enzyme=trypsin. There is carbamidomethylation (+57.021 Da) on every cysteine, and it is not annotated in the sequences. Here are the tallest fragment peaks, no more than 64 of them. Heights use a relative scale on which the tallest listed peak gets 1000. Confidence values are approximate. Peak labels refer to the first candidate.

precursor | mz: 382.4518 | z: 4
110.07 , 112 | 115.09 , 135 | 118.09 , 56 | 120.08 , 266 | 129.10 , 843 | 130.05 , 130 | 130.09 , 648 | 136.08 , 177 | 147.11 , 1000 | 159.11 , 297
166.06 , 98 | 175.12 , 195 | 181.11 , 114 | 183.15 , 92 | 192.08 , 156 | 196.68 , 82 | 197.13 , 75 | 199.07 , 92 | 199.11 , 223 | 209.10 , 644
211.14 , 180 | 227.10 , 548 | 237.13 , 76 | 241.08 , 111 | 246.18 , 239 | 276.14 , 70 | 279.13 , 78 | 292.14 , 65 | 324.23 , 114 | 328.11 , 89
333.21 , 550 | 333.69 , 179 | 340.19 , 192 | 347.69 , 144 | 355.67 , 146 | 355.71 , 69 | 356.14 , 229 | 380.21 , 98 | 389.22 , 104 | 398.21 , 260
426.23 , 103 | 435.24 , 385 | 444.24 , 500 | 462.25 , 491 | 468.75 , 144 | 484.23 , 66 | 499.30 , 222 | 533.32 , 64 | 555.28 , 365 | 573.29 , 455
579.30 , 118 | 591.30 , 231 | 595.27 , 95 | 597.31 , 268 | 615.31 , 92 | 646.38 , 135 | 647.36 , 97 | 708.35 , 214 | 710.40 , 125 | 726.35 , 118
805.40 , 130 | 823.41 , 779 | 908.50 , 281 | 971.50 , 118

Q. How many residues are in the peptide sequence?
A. The peptide has 13 residues.

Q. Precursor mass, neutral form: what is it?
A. By the relation M = (m/z − 1.00728) × 4, M is 1525.778 Da.

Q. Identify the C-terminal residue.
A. K (lysine).

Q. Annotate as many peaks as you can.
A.
147.11	y(1)
246.18	y(2)
333.21	y(3)
462.25	y(4)
591.30	y(5)
209.10	b(2)
356.14	b(3)
484.23	b(4)
597.31	b(5)
347.69	b(6)++
823.41	b(7)
468.75	b(8)++
129.10	y(1)-H2O
130.09	y(1)-NH3
444.24	y(4)-H2O
573.29	y(5)-H2O
292.14	b(3)-CH4SO
533.32	b(5)-CH4SO
579.30	b(5)-H2O
805.40	b(7)-H2O
181.11	a(2)
183.15	int(LP-CO)
199.11	int(PE-CO)
211.14	int(LP)
227.10	int(PE)
276.14	int(M[Oxidation]K)
340.19	int(LPE)
389.22	int(M[Oxidation]KL)
110.07	Imm-H

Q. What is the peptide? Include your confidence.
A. AHM[Oxidation]KLPELEESVK
How sure: secure